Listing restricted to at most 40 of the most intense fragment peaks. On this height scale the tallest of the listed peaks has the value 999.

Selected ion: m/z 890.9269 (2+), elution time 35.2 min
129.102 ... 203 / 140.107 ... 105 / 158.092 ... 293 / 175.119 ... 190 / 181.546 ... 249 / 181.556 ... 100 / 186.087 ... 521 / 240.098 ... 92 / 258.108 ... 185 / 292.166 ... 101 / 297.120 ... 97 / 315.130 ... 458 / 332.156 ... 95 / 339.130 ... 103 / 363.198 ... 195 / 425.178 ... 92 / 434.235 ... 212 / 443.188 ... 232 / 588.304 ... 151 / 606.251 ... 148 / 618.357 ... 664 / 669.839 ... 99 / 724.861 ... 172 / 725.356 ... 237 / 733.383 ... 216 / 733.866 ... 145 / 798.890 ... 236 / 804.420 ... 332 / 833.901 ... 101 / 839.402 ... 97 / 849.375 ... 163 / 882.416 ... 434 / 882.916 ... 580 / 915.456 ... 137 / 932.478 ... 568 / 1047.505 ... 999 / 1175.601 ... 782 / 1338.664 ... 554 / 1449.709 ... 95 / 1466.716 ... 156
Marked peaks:
175.119: y1 +R
363.198: y3 +ST
434.235: y4 +A
618.357: y5 +K[+56.0262]
733.383: y6 +D
804.420: y7 +A
932.478: y8 +Q
1047.505: y9 +D
1175.601: y10 +K
588.304: y10 2+
1338.664: y11 +Y
669.839: y11 2+
1466.716: y12 +Q
733.866: y12 2+
833.901: y14 2+ +AE
186.087: b2 +NA
315.130: b3 +E
443.188: b4 +Q
606.251: b5 +Y
849.375: b7 +KD
915.456: y8-NH3
724.861: y12-H2O 2+
725.356: y12-NH3 2+
297.120: b3-H2O
425.178: b4-H2O
158.092: a2
882.416: precursor-NH3 2+
240.098: EQ-H2O internal
258.108: EQ internal
292.166: YK internal
882.916: precursor-NH3 2+ iso1
Best hit: NAEQYKDQADK[+56.0262]ASTR
Reliability: fairly high, 90%
Theoretical neutral mass: 1779.8388 Da
Precursor error: +0.3 ppm
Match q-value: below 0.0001
Protein: Myosin-9 (MYH9, P35579)
Position in protein: 1857-1871
Protein's organism: Homo sapiens

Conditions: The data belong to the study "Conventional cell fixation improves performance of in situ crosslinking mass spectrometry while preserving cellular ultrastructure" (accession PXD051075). The study covers Escherichia coli and Homo sapiens. The sample: strain: A549; material: cells; treatment: no fixation; dose: 1 mM labeling reagent; time: 30 min labeling; medium: Ham's F-12K with 10% FBS. Proteins were proteolysed with trypsin. Mass spectrometer: Orbitrap Eclipse. Fragmentation method: HCD.